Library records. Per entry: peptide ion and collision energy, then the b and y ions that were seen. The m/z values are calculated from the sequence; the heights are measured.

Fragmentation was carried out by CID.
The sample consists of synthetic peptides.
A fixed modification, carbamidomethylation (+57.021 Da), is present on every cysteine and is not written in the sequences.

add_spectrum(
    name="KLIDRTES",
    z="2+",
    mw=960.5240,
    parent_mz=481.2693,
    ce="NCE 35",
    peakList=[
    (242.186, 9, "b2"),
    (336.140, 2, "y3"),
    (355.270, 6, "b3"),
    (428.748, 49, "b7++"),
    (470.297, 15, "b4"),
    (492.241, 20, "y4"),
    (607.268, 28, "y5"),
    (626.398, 2, "b5"),
    (720.352, 100, "y6"),
    (727.446, 1, "b6"),
    (833.436, 81, "y7"),
    (856.489, 1, "b7")
]
)

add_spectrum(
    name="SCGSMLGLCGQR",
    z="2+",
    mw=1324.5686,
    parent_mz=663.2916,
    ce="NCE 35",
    peakList=[
    (248.070, 7, "b2"),
    (303.178, 4, "y2"),
    (305.091, 3, "b3"),
    (345.671, 2, "y6++"),
    (360.199, 14, "y3"),
    (392.123, 5, "b4"),
    (402.213, 4, "y7++"),
    (467.733, 1, "y8++"),
    (511.250, 2, "y9++"),
    (520.230, 50, "y4"),
    (523.164, 28, "b5"),
    (539.760, 5, "y10++"),
    (619.776, 34, "y11++"),
    (633.314, 19, "y5"),
    (636.248, 31, "b6"),
    (690.335, 100, "y6"),
    (693.269, 3, "b7"),
    (803.419, 39, "y7"),
    (806.354, 18, "b8"),
    (934.460, 17, "y8"),
    (966.384, 9, "b9"),
    (1021.492, 9, "y9"),
    (1023.406, 4, "b10"),
    (1078.513, 40, "y10"),
    (1151.464, 10, "b11")
]
)

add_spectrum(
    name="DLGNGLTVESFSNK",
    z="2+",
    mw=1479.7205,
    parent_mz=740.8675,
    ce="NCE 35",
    peakList=[
    (229.118, 1, "b2"),
    (261.156, 3, "y2"),
    (286.140, 2, "b3"),
    (348.188, 13, "y3"),
    (400.183, 6, "b4"),
    (457.204, 4, "b5"),
    (495.256, 12, "y4"),
    (541.280, 1, "y10++"),
    (570.288, 27, "b6"),
    (582.288, 37, "y5"),
    (598.301, 3, "y11++"),
    (626.812, 37, "y12++"),
    (671.336, 15, "b7"),
    (683.354, 3, "y13++"),
    (711.331, 63, "y6"),
    (770.404, 16, "b8"),
    (810.399, 42, "y7"),
    (899.447, 12, "b9"),
    (911.447, 100, "y8"),
    (986.479, 9, "b10"),
    (1024.531, 16, "y9"),
    (1081.552, 27, "y10"),
    (1133.547, 7, "b11"),
    (1195.595, 7, "y11"),
    (1220.579, 2, "b12"),
    (1252.617, 11, "y12"),
    (1334.622, 2, "b13")
]
)

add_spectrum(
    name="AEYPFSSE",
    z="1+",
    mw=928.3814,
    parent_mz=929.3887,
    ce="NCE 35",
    peakList=[
    (364.150, 1, "b3"),
    (566.246, 100, "y5"),
    (608.271, 8, "b5"),
    (695.304, 19, "b6"),
    (729.309, 42, "y6"),
    (782.336, 21, "b7"),
    (858.352, 1, "y7")
]
)

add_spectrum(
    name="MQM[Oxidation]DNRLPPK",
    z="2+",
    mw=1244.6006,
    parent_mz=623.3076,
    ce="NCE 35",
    peakList=[
    (244.166, 15, "y2"),
    (260.106, 10, "b2"),
    (341.218, 85, "y3"),
    (454.302, 10, "y4"),
    (493.758, 15, "y8++"),
    (501.728, 15, "b8++"),
    (522.169, 20, "b4"),
    (550.255, 5, "b9++"),
    (557.787, 10, "y9++"),
    (610.404, 10, "y5"),
    (724.446, 25, "y6"),
    (792.313, 15, "b6"),
    (839.473, 10, "y7"),
    (905.397, 100, "b7"),
    (986.509, 20, "y8"),
    (1002.450, 10, "b8")
]
)

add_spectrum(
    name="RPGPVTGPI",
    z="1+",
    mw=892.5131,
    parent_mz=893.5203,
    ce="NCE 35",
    peakList=[
    (254.161, 42, "b2"),
    (286.176, 2, "y3"),
    (311.183, 5, "b3"),
    (387.224, 12, "y4"),
    (408.235, 6, "b4"),
    (507.304, 14, "b5"),
    (583.345, 36, "y6"),
    (608.352, 27, "b6"),
    (640.366, 42, "y7"),
    (665.373, 35, "b7"),
    (737.419, 100, "y8"),
    (762.426, 89, "b8")
]
)

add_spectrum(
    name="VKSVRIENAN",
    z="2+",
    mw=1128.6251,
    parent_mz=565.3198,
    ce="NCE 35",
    peakList=[
    (204.098, 3, "y2"),
    (228.171, 11, "b2"),
    (315.203, 3, "b3"),
    (318.141, 6, "y3"),
    (414.271, 2, "b4"),
    (463.775, 7, "b8++"),
    (499.293, 77, "b9++"),
    (515.786, 19, "y9++"),
    (683.456, 10, "b6"),
    (716.369, 12, "y6"),
    (812.499, 20, "b7"),
    (815.437, 8, "y7"),
    (902.469, 100, "y8"),
    (926.542, 10, "b8"),
    (997.579, 10, "b9")
]
)

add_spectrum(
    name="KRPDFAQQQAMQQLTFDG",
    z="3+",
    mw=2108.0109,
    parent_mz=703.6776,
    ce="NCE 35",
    peakList=[
    (249.145, 3, "b4++"),
    (285.203, 1, "b2"),
    (322.679, 2, "b5++"),
    (338.135, 9, "y3"),
    (358.198, 2, "b6++"),
    (422.227, 10, "b7++"),
    (439.182, 9, "y4"),
    (486.257, 11, "b8++"),
    (497.283, 5, "b4"),
    (550.286, 17, "b9++"),
    (552.266, 7, "y5"),
    (585.804, 37, "b10++"),
    (644.352, 4, "b5"),
    (651.325, 23, "b11++"),
    (680.325, 15, "y6"),
    (715.389, 21, "b6"),
    (779.383, 28, "b13++"),
    (808.384, 9, "y7"),
    (835.925, 92, "b14++"),
    (843.447, 5, "b7"),
    (886.449, 100, "b15++"),
    (939.424, 8, "y8"),
    (959.983, 86, "b16++"),
    (971.506, 2, "b8"),
    (990.965, 12, "y17++"),
    (1010.461, 5, "y9"),
    (1017.497, 5, "b17++"),
    (1138.520, 4, "y10"),
    (1266.578, 2, "y11")
]
)

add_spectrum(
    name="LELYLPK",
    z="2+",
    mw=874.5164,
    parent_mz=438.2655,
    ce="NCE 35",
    peakList=[
    (147.113, 2, "y1"),
    (243.134, 54, "b2"),
    (244.166, 15, "y2"),
    (317.202, 4, "y5++"),
    (356.218, 7, "b3"),
    (357.250, 7, "y3"),
    (381.723, 2, "y6++"),
    (519.281, 3, "b4"),
    (520.313, 18, "y4"),
    (632.365, 7, "b5"),
    (633.397, 100, "y5"),
    (729.418, 2, "b6"),
    (762.440, 7, "y6")
]
)